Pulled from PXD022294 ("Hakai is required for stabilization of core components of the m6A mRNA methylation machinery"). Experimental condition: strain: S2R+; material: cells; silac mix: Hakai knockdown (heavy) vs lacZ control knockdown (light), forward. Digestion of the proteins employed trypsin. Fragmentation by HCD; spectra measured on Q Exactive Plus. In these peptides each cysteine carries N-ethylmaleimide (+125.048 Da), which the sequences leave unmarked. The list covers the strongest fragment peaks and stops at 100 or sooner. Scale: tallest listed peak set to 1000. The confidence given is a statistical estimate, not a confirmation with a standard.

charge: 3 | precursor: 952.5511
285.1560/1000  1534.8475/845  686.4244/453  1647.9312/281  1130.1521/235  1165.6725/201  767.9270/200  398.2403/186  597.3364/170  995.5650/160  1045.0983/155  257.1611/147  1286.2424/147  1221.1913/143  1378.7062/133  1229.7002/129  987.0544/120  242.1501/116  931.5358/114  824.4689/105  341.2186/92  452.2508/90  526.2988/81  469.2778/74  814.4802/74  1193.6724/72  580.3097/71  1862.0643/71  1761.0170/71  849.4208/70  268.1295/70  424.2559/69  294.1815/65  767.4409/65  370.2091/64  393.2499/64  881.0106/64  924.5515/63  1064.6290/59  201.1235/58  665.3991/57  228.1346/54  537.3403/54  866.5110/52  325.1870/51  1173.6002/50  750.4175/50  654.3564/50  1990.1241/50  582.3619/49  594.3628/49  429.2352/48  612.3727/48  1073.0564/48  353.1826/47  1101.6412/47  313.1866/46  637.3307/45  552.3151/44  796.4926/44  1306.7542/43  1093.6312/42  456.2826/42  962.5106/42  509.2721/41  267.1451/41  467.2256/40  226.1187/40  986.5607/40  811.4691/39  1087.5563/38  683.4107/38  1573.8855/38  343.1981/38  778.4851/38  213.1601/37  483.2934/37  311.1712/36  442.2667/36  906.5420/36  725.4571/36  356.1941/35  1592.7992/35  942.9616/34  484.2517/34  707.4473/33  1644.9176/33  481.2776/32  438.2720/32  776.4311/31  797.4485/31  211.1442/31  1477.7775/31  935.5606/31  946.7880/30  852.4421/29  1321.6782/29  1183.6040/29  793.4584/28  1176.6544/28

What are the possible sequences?
NAVIQAGLVQTILPMLEIHQPPVVFK (near certain)

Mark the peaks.
- 211.14: int LP
- 213.16: int VI
- 226.12: int QP
- 228.13: int VQ
- 242.15: int IQ
- 257.16: a3
- 267.15: b3-18
- 268.13: b3-17
- 285.16: b3
- 294.18: y2
- 313.19: int IQA
- 325.19: int QTI-18
- 341.22: int VIQ
- 343.20: int QTI
- 370.21: int IQAG
- 393.25: y3
- 398.24: b4
- 442.27: int LVQT
- 456.28: int QTIL
- 509.27: b5-17
- 526.30: b5
- 580.31: b6-17
- 597.34: b6
- 637.33: b7-17
- 654.36: b7
- 686.42: y6
- 750.42: b8-17
- 767.44: b8
- 767.93: y13(2+)
- 814.48: y7
- 824.47: y14(2+)
- 866.51: b9
- 881.01: y15(2+)
- 931.54: y16(2+)
- 986.56: y17-18(2+)
- 987.05: y17-17(2+)
- 995.57: y17(2+)
- 1045.10: y18(2+)
- 1064.63: y9
- 1101.64: y19(2+)
- 1130.15: y20(2+)
- 1165.67: y21(2+)
- 1193.67: y10
- 1221.19: y22-17(2+)
- 1229.70: y22(2+)
- 1286.24: y23(2+)
- 1306.75: y11
- 1534.85: y13
- 1647.93: y14
- 1761.02: y15
- 1862.06: y16
- 1990.12: y17

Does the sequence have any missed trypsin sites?
Zero.

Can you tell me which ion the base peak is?
Assignment for m/z 285.1560: b3, i.e. the first 3 residues (NAV), charge 1+.